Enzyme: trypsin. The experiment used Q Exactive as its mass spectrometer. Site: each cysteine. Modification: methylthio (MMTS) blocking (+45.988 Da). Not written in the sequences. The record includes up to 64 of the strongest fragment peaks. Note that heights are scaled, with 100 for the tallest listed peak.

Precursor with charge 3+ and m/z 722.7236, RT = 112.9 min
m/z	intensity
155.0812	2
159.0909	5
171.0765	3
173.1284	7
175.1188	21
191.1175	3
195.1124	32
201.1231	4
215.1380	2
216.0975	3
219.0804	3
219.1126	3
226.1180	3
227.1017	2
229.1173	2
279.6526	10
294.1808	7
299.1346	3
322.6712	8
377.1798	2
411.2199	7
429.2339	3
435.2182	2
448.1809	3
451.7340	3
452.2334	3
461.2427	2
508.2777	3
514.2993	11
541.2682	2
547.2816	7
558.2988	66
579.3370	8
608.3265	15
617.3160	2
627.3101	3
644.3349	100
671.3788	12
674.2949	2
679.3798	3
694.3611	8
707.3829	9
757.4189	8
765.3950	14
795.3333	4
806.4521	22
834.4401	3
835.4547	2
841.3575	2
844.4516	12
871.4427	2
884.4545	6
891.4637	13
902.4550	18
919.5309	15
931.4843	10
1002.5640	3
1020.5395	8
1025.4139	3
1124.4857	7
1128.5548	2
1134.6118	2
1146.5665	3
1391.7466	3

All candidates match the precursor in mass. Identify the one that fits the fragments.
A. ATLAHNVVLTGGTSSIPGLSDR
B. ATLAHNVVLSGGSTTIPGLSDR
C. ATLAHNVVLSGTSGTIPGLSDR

A, ATLAHNVVLTGGTSSIPGLSDR. Matched b and y ions per candidate: 12 for A, 10 for B and 10 for C.

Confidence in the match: 99%
Explained peaks: y1 +R (175.1188); y3 +SD (377.1798); y5 +GL (547.2816); y6 +P (644.3349); y6(2+) (322.6712); y7 +I (757.4189); y8 +S (844.4516); y9 +S (931.4843); y12 +GGT (1146.5665); b7 (707.3829); b8 +V (806.4521); b9 +L (919.5309); y6-17 (627.3101); y12-18 (1128.5548); b2-18 (155.0812); b10-18 (1002.5640); int. SI-28 (173.1284); int. SI (201.1231); int. TL (215.1380); int. TGG (216.0975)